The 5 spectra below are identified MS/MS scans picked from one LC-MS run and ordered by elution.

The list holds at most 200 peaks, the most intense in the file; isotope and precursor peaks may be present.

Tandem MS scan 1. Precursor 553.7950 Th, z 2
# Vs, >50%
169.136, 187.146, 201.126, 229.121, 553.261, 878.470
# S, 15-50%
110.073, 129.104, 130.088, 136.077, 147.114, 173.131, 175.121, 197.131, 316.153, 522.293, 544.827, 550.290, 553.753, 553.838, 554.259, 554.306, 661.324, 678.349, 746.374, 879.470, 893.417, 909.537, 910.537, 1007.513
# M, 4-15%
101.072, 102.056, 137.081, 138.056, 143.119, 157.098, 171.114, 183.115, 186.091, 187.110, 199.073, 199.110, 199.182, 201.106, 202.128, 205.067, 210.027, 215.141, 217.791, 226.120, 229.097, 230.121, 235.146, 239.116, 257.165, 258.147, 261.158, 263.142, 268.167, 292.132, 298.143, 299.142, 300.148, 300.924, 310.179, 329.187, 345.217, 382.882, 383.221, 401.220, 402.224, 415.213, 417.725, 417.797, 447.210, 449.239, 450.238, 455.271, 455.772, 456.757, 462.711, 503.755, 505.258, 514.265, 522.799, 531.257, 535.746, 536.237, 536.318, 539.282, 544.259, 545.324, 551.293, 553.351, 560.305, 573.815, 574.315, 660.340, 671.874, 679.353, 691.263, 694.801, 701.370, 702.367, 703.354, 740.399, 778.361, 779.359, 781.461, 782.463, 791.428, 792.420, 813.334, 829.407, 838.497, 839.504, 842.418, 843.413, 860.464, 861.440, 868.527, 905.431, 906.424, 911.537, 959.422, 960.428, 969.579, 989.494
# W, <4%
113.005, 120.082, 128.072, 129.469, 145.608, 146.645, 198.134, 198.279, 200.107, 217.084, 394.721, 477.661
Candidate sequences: {"VESIQTSTNK": 0.99}
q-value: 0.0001 | Taxon: Leuconostoc gasicomitatum
Labelled peaks: 101.072 immonium Q; 102.056 immonium E; 129.104 y1-18; 130.088 y1-17; 147.114 y1; 201.126 a2; 202.128 a2 iso1; 229.121 b2; 261.158 y2; 298.143 b3-18; 316.153 b3; 329.187 internal-SIQ; 449.239 y4; 450.238 y4 iso1; 539.282 b5-18; 550.290 y5; 551.293 y5 iso1; 660.340 y6-18; 661.324 y6-17; 678.349 y6; 679.353 y6 iso1; 791.428 y7; 829.407 b8-17; 860.464 y8-18; 861.440 y8-17; 878.470 y8; 879.470 y8 iso1; 989.494 y9-18; 1007.513 y9

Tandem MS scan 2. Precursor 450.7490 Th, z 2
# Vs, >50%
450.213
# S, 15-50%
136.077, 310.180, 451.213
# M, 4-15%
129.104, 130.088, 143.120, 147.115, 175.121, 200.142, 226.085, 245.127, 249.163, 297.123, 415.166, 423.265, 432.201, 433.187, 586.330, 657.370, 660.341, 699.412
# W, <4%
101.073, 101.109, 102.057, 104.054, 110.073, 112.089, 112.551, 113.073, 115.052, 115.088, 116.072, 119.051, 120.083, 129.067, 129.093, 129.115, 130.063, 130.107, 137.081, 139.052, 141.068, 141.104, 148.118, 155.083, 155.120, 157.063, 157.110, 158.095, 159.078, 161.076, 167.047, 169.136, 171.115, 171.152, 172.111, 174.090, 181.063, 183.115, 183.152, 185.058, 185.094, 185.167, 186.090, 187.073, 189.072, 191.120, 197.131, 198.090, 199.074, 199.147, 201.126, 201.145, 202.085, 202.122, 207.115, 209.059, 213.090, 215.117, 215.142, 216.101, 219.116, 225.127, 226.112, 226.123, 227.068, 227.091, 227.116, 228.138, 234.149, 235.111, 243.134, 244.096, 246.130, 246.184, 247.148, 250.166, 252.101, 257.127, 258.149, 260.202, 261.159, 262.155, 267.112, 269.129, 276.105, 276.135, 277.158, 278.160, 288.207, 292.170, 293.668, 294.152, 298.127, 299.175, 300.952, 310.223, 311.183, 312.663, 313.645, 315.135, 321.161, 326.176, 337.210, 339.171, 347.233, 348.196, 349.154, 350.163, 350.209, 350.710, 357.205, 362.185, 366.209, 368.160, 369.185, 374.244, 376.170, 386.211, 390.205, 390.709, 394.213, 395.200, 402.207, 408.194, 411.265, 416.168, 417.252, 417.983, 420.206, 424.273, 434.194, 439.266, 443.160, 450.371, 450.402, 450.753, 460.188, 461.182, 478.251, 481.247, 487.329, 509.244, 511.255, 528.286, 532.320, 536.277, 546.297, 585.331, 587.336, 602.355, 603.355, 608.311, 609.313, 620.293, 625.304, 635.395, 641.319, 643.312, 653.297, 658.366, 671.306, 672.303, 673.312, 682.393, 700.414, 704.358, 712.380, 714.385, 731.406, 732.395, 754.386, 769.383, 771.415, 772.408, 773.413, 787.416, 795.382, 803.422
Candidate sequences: {"SNPDLLNK": 0.90}
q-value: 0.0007
Labelled peaks: 101.109 immonium K; 129.104 y1-18; 130.088 y1-17; 147.115 y1; 148.118 y1 iso1; 174.090 a2; 185.058 b2-17; 202.085 b2; 261.159 y2; 350.209 y6(2+); 350.710 y6(2+) iso1; 374.244 y3; 487.329 y4; 509.244 b5-18; 585.331 y5-17; 602.355 y5; 699.412 y6; 700.414 y6 iso1; 754.386 b7

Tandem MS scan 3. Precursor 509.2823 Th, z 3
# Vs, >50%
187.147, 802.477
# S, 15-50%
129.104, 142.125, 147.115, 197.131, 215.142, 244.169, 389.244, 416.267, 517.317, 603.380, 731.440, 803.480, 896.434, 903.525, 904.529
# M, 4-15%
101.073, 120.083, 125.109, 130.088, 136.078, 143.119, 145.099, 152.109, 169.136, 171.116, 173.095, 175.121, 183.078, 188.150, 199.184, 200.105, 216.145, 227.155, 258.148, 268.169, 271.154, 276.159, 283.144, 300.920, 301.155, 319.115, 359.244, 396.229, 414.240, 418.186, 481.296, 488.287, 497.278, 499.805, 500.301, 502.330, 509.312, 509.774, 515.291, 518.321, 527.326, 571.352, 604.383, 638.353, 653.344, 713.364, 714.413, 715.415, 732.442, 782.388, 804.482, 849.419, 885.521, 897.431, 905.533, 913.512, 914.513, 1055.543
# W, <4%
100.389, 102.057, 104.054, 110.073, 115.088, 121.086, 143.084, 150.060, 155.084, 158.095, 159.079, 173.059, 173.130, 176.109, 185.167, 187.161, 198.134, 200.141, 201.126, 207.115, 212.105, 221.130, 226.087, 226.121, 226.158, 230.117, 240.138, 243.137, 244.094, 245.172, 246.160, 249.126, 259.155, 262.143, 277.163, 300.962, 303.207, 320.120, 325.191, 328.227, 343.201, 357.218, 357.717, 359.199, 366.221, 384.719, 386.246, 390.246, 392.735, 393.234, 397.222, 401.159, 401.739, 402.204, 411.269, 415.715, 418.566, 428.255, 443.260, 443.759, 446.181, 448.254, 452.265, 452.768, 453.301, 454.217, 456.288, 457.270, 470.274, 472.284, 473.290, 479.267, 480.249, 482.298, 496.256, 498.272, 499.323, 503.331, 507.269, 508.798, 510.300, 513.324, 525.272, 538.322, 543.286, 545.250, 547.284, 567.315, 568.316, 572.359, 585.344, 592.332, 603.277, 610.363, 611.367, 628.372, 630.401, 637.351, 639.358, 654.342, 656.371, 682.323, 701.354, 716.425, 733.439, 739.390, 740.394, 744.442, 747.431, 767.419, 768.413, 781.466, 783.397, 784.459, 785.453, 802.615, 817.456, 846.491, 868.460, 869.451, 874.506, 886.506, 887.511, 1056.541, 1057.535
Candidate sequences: {"RNPIGDENITGLAR": 0.90}
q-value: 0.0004
Labelled peaks: 102.057 immonium E; 158.095 y1-17; 175.121 y1; 246.160 y2; 271.154 b2; 359.244 y3; 416.267 y4; 453.301 a4; 481.296 b4; 482.298 b4 iso1; 496.256 b9-18(2+); 517.317 y5; 518.321 y5 iso1; 630.401 y6; 653.344 b6; 654.342 b6 iso1; 744.442 y7; 782.388 b7; 783.397 b7 iso1; 896.434 b8; 897.431 b8 iso1

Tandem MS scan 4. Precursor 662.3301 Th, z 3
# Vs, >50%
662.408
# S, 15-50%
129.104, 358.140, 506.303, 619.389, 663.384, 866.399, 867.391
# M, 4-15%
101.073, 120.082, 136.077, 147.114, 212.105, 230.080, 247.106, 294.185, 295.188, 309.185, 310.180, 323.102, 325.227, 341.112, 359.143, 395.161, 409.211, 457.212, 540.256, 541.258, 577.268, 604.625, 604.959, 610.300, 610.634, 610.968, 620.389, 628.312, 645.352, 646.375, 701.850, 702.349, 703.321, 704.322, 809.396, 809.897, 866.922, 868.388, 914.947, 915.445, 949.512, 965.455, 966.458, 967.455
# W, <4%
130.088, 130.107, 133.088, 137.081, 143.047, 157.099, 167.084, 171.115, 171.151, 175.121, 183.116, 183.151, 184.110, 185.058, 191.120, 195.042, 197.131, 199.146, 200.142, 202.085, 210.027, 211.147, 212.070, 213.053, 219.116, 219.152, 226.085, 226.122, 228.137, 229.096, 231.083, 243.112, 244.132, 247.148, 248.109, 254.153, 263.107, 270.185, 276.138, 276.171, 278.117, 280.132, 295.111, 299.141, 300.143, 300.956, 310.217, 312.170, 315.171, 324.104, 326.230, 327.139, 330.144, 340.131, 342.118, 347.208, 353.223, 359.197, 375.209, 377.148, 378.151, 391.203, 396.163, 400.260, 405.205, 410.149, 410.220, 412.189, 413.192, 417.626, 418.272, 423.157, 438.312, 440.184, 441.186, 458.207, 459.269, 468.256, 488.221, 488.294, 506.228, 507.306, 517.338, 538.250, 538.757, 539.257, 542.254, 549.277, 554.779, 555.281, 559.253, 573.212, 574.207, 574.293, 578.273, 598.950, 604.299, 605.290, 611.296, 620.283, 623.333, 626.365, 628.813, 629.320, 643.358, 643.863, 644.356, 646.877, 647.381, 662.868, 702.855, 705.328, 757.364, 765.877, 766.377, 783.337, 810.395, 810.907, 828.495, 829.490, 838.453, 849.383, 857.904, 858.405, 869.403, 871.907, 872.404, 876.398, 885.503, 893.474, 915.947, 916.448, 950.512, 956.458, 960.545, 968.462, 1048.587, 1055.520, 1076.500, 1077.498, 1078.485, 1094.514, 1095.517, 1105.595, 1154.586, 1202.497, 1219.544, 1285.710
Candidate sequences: {"GVPNSQFFVAEADEYRR": 0.99}
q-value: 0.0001
Labelled peaks: 101.073 immonium Q; 120.082 immonium F; 129.104 a2; 130.107 a2 iso1; 136.077 immonium Y; 137.081 immonium Y iso1; 157.099 b2; 175.121 y1; 254.153 b3; 312.170 y4(2+); 330.144 internal-NSQ; 405.205 y6(2+); 554.779 y9(2+); 555.281 y9(2+) iso1; 610.300 y15(3+); 610.634 y15(3+) iso1; 610.968 y15(3+) iso2; 623.333 y4; 628.312 y10(2+); 628.813 y10(2+) iso1; 629.320 y10(2+) iso2; 701.850 y11(2+); 702.349 y11(2+) iso1; 702.855 y11(2+) iso2; 757.364 y12-17(2+); 765.877 y12(2+); 766.377 y12(2+) iso1; 809.396 y6; 810.395 y6 iso1; 857.904 y14-17(2+); 858.405 y14-17(2+) iso1; 914.947 y15(2+); 915.445 y15(2+) iso1; 915.947 y15(2+) iso2; 916.448 y15(2+) iso3
Likely also present: DNQVYYMDFK/2 at m/z 661.80, with 147.114 y1; 230.080 b2; 294.185 y2; 358.140 b3; 409.211 y3; 457.212 b4; 540.256 y4; 703.321 y5; 783.337 b6; 965.455 y7

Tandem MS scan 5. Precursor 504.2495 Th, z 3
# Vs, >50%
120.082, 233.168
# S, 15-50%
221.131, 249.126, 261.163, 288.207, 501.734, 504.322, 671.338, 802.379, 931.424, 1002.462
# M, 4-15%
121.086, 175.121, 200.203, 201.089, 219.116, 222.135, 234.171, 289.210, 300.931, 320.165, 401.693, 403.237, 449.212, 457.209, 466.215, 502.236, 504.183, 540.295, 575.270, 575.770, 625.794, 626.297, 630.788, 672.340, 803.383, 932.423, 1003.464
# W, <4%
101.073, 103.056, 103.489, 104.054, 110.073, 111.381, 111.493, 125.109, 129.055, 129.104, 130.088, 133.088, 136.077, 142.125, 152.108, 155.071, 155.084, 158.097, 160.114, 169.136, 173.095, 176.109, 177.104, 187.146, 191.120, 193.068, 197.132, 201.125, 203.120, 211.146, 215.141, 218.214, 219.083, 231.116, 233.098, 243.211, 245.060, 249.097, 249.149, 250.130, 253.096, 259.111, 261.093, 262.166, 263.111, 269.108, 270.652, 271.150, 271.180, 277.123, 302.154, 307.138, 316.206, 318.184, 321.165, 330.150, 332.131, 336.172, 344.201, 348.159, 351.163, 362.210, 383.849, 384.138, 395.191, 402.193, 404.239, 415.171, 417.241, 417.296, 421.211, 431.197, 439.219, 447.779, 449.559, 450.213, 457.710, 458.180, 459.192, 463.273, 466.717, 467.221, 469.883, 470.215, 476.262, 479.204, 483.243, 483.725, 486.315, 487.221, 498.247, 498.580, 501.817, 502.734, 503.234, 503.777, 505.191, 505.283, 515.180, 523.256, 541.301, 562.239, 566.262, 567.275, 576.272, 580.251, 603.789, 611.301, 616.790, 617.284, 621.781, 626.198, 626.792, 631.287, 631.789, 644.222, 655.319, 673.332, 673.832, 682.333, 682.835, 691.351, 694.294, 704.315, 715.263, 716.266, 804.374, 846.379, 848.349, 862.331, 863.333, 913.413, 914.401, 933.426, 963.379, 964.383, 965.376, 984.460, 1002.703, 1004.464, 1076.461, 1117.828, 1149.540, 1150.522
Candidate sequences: {"FLTFAEMMHDLR": 0.99}
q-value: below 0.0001 | Taxon: Leuconostoc gelidum
Labelled peaks: 104.054 immonium M; 110.073 immonium H; 120.082 immonium F; 121.086 immonium F iso1; 173.095 internal-AE-28; 175.121 y1; 187.146 internal-LT-28; 191.120 internal-FA-28; 197.132 internal-LT-18; 201.089 internal-AE; 215.141 internal-LT; 219.116 internal-FA; 221.131 internal-TF-28; 222.135 internal-TF-28 iso1; 231.116 internal-TF-18; 233.098 internal-EM-28; 233.168 a2; 234.171 a2 iso1; 249.126 internal-TF; 250.130 internal-TF iso1; 253.096 internal-HD; 261.093 internal-EM; 261.163 b2; 262.166 b2 iso1; 269.108 internal-MH; 270.652 y4(2+); 271.180 y2-17; 288.207 y2; 289.210 y2 iso1; 302.154 internal-TFA-18; 320.165 internal-TFA; 321.165 internal-TFA iso1; 330.150 internal-FAE-18; 332.131 internal-AEM; 336.172 y5(2+); 344.201 b3-18; 348.159 internal-FAE; 362.210 b3; 383.849 y9(3+); 384.138 internal-MHD; 401.693 y6(2+); 402.193 y6(2+) iso1; 403.237 y3; 404.239 y3 iso1; 449.212 internal-TFAE; 450.213 internal-TFAE iso1; 457.209 y7-18(2+); 457.710 y7-18(2+) iso1; 466.215 y7(2+); 466.717 y7(2+) iso1; 467.221 y7(2+) iso2; 479.204 internal-FAEM; 498.247 precursor-18(3+); 498.580 precursor-17(3+); 501.734 y8(2+); 502.236 y8(2+) iso1; 502.734 y8(2+) iso2; 503.234 y8(2+) iso3; 515.180 internal-MMHD; 540.295 y4; 541.301 y4 iso1; 566.262 y9-18(2+); 575.270 y9(2+); 575.770 y9(2+) iso1; 576.272 y9(2+) iso2; 616.790 y10-18(2+); 617.284 y10-17(2+); 625.794 y10(2+); 626.297 y10(2+) iso1; 626.792 y10(2+) iso2; 671.338 y5; 672.340 y5 iso1; 673.332 y11-18(2+); 673.832 y11-18(2+) iso1; 682.333 y11(2+); 682.835 y11(2+) iso1; 691.351 b6-18; 802.379 y6; 803.383 y6 iso1; 913.413 y7-18; 914.401 y7-17; 931.424 y7; 932.423 y7 iso1; 933.426 y7 iso2; 984.460 y8-18; 1002.462 y8; 1003.464 y8 iso1; 1004.464 y8 iso2; 1149.540 y9

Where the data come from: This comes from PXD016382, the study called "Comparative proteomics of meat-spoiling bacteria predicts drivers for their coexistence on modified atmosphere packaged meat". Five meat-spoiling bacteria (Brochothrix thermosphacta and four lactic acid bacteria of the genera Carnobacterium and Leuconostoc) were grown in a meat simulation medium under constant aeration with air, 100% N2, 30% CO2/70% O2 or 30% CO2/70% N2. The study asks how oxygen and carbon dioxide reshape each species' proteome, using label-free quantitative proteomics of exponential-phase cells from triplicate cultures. The sample: material: bacterial cells; medium: meat simulation medium; time: exponential growth phase. Cleavage enzyme: trypsin. Note that the data were acquired on Q Exactive HF-X with HCD fragmentation.